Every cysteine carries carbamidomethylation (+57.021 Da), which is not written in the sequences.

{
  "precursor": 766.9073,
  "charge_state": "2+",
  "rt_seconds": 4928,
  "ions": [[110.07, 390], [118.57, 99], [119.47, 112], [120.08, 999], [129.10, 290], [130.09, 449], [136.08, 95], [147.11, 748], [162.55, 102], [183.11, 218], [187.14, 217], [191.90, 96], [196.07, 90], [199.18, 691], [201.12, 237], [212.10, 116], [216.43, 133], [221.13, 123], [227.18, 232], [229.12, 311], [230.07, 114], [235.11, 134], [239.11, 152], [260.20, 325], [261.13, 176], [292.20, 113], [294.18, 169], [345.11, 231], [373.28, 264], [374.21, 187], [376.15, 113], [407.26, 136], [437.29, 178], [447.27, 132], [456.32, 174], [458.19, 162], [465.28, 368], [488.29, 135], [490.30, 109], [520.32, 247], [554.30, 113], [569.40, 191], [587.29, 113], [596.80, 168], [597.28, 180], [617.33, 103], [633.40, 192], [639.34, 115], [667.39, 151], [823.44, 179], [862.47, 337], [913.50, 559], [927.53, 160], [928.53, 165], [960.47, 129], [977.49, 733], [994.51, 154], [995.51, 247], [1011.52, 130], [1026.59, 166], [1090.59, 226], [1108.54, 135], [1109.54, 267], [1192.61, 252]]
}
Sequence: LDFTEFLLM[+15.9949]IFK, probable; LDFTEFILM[+15.9949]IFK, outside chance
Molecular formula: C75H113N13O19S; Bonds covered: 7 of 11; Order taken from the database: L1-D2, F3-E5, F6-L7
Marked peaks under the best match: y_1 +K = 147.11, y_2 +F = 294.18, y_3 +I = 407.26, y_4 +M[+15.9949] = 554.30, y_5 +L = 667.39, y_7 +FL = 927.53, b_2 +LD = 229.12, y_1-H2O = 129.10, y_1-NH3 = 130.09, y_4-CH4SO = 490.30, b_9-H2O = 1108.54, a_2 = 201.12, internal LLM[+15.9949] = 374.21, immonium F = 120.08, y_7 M+1 = 928.53
Apparently also in the isolation window: IITHPNFNGNTLDNDIM[+15.9949]LIK (3+), giving b_2 = 227.18, y_2 = 260.20, y_3 = 373.28, b_4 = 465.28, y_4 = 520.32, y_5 = 633.40, b_7 = 823.44, y_7 = 862.47, y_8 = 977.49, b_9 = 994.51, y_9 = 1090.59

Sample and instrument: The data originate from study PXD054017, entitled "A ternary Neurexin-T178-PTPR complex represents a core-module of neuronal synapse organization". The study covers Mus musculus and Rattus norvegicus. Peptides were generated by digestion with trypsin.